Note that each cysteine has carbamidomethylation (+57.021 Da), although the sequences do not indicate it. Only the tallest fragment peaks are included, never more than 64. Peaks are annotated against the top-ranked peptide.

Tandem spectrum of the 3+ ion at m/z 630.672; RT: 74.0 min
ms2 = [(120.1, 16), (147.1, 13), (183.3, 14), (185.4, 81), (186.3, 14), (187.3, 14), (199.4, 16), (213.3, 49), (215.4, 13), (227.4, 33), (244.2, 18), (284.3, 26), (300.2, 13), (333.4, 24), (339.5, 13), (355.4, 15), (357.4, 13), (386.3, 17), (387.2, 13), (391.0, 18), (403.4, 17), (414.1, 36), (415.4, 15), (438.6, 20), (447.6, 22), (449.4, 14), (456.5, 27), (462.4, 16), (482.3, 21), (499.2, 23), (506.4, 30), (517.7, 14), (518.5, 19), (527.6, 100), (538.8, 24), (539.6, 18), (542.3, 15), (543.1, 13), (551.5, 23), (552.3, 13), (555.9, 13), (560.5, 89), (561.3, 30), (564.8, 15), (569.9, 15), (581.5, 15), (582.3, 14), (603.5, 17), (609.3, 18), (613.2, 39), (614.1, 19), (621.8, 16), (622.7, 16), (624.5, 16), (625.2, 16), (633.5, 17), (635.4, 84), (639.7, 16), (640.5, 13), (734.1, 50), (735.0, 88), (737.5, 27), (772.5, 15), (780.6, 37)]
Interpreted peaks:
ion	m/z
y1	147.1
y2	333.4
y3	462.4
y4	633.5
y5	780.6
y8(2+)	560.5
b2	213.3
b3	284.3
b4	355.4
b5	456.5
b8(2+)	386.3
b11(2+)	555.9
a2	185.4
b6-H2O or y8-H2O(2+)	551.5
F immonium	120.1
Possible peptides:
* IVAATLSDPELFK[+43.0058]EWK 90%
Formula: C88H136N20O26 | Explained intensity: 29% | Bond coverage: 10 of 15 | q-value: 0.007 | Source protein: Aspartate aminotransferase, cytoplasmic (Got1, P05201) | Residues: 306-321 | Residues the ladder does not order: I1-V2, L6-D8, P9-L11

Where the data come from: Species listed for the study: Homo sapiens and Mus musculus. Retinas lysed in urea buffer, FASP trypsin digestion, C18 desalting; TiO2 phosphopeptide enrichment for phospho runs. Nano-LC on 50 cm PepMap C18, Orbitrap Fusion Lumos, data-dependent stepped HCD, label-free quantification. Conditions of this sample: genotype: Abca4-/-Rdh8-/- double knockout; material: retina. The digesting enzyme was trypsin. Spectra were acquired by HCD fragmentation; the instrument was Orbitrap Fusion Lumos. Expect fragment mass errors of up to 0.5 m/z.